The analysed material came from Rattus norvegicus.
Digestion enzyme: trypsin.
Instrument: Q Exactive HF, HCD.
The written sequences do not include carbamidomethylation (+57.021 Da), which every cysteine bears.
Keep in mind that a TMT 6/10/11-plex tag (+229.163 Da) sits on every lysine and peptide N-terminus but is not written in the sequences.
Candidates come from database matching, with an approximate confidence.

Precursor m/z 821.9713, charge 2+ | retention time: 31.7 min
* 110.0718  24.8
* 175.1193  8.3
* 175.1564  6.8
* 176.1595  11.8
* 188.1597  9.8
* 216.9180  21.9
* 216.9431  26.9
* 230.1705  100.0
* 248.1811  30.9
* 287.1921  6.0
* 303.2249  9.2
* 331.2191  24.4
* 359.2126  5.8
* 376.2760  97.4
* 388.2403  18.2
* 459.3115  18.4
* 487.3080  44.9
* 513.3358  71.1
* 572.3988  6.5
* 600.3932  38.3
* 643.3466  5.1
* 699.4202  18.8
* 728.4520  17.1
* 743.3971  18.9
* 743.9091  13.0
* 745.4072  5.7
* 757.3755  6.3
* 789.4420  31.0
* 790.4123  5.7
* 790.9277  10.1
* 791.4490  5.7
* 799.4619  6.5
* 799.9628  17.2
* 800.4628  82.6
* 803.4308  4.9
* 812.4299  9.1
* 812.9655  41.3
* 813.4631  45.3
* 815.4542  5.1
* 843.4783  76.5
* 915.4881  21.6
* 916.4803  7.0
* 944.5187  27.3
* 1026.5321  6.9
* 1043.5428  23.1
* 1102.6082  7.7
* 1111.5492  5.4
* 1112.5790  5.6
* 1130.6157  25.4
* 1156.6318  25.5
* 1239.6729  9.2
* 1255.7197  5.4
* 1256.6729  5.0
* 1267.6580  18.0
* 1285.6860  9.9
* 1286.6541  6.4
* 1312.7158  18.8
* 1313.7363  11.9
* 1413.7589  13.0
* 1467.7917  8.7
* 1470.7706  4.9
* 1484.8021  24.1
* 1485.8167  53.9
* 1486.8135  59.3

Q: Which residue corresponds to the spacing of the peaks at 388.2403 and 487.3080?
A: The two peaks differ by 99.0677; this matches valine (V), residue mass 99.0684.

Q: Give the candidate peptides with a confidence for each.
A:
- TGVIQDTWHK, very high

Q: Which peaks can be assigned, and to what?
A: 110.0718 (imm. H), 230.1705 (cleaved tag), 303.2249 (a1), 331.2191 (b1), 376.2760 (y1), 388.2403 (b2), 459.3115 (a3), 487.3080 (b3), 513.3358 (y2), 572.3988 (a4), 600.3932 (b4), 699.4202 (y3), 728.4520 (b5), 800.4628 (y4), 812.9655 (precursor-H2O++), 813.4631 (precursor-NH3++), 843.4783 (b6), 915.4881 (y5), 944.5187 (b7), 1026.5321 (y6-NH3), 1043.5428 (y6), 1102.6082 (a8), 1130.6157 (b8), 1156.6318 (y7), 1239.6729 (a9), 1267.6580 (b9), 1312.7158 (y9)

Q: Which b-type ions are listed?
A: b1, b2, b3, b4, b5, b6, b7, b8 and b9.

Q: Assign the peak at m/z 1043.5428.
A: Assignment for m/z 1043.5428: y6, i.e. the last 6 residues (QDTWHK), charge 1+.

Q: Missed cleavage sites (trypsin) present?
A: None.